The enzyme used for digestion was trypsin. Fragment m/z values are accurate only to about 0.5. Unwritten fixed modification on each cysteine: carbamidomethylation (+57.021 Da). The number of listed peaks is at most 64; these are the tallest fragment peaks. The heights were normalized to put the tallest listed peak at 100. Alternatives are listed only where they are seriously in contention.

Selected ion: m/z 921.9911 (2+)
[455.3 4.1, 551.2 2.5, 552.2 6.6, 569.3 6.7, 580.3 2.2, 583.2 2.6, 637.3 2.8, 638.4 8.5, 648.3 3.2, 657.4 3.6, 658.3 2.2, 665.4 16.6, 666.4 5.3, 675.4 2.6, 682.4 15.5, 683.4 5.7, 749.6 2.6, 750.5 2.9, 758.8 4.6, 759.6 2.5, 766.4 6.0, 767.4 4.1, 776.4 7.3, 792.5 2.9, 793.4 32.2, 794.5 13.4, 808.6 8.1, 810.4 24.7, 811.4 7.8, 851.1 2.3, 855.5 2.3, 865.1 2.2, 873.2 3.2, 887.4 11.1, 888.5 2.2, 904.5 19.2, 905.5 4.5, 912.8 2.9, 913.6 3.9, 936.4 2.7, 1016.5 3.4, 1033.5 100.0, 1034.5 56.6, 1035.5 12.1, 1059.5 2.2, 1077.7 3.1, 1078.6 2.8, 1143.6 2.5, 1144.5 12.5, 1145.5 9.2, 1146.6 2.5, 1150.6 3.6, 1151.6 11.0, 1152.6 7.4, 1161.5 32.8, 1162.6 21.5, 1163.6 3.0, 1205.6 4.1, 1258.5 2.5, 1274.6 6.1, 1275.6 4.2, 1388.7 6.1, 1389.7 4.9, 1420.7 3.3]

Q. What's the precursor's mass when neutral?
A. Applying (m/z − 1.00728) × 2 yields 1841.968 Da.

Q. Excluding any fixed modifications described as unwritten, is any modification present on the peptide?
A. No reportable modification.

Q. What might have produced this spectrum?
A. INVQNIQPGLQSQFEK
Match confidence: confident, 99%

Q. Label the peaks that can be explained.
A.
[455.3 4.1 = b_4, 551.2 2.5 = unknown, 552.2 6.6 = b_5-NH3, 569.3 6.7 = b_5, 580.3 2.2 = unknown, 583.2 2.6 = unknown, 637.3 2.8 = unknown, 638.4 8.5 = y_5, 648.3 3.2 = unknown, 657.4 3.6 = unknown, 658.3 2.2 = unknown, 665.4 16.6 = b_6-NH3, 666.4 5.3 = b_6-NH3 isotope, 675.4 2.6 = unknown, 682.4 15.5 = b_6, 683.4 5.7 = b_6 isotope, 749.6 2.6 = unknown, 750.5 2.9 = unknown, 758.8 4.6 = y_13++, 759.6 2.5 = unknown, 766.4 6.0 = y_6, 767.4 4.1 = unknown, 776.4 7.3 = unknown, 792.5 2.9 = b_7-H2O, 793.4 32.2 = b_7-NH3, 794.5 13.4 = b_7-NH3 isotope, 808.6 8.1 = y_14++, 810.4 24.7 = b_7, 811.4 7.8 = b_7 isotope, 851.1 2.3 = unknown, 855.5 2.3 = unknown, 865.1 2.2 = unknown, 873.2 3.2 = unknown, 887.4 11.1 = unknown, 888.5 2.2 = unknown, 904.5 19.2 = unknown, 905.5 4.5 = unknown, 912.8 2.9 = unknown, 913.6 3.9 = unknown, 936.4 2.7 = y_8, 1016.5 3.4 = y_9-NH3, 1033.5 100.0 = y_9, 1034.5 56.6 = y_9 isotope, 1035.5 12.1 = unknown, 1059.5 2.2 = b_10-H2O, 1077.7 3.1 = b_10, 1078.6 2.8 = unknown, 1143.6 2.5 = y_10-H2O, 1144.5 12.5 = y_10-NH3, 1145.5 9.2 = y_10-NH3 isotope, 1146.6 2.5 = unknown, 1150.6 3.6 = unknown, 1151.6 11.0 = unknown, 1152.6 7.4 = unknown, 1161.5 32.8 = y_10, 1162.6 21.5 = y_10 isotope, 1163.6 3.0 = unknown, 1205.6 4.1 = b_11, 1258.5 2.5 = unknown, 1274.6 6.1 = unknown, 1275.6 4.2 = unknown, 1388.7 6.1 = y_12, 1389.7 4.9 = y_12 isotope, 1420.7 3.3 = b_13]